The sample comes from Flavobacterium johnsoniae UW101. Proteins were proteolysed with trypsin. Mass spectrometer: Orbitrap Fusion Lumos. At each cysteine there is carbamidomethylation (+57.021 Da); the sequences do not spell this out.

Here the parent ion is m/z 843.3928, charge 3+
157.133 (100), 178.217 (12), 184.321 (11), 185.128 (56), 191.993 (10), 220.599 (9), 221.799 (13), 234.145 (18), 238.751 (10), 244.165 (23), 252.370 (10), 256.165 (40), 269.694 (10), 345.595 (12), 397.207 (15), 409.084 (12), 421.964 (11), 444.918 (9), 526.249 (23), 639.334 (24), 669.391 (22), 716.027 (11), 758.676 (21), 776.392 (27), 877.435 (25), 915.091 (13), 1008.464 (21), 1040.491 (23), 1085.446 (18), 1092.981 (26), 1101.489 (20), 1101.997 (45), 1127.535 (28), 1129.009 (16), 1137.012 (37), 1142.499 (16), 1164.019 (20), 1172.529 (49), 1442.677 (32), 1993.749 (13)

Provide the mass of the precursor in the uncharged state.
Subtract 1.00728 from the m/z and multiply the result by 3: 2527.157 Da.

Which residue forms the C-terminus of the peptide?
Lysine [K].

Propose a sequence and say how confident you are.
AIAAGENSDEKSDLSYTHLEYSK [0.99]

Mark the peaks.
157.133 a2
185.128 b2
234.145 y2
256.165 b3
397.207 y3
526.249 y4
639.334 y5
776.392 y6
877.435 y7
1008.464 y17++
1092.981 y19-NH3++
1101.489 y19++
1101.997 y19++ M+1
1127.535 y9
1137.012 y20++
1164.019 y21-NH3++
1172.529 y21++
1442.677 y12

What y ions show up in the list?
y2, y3, y4, y5, y6, y7, y9, y12, y17, y19, y20 and y21.

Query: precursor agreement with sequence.
Taking 843.3978 as the calculated m/z, the error equals -5.9 ppm.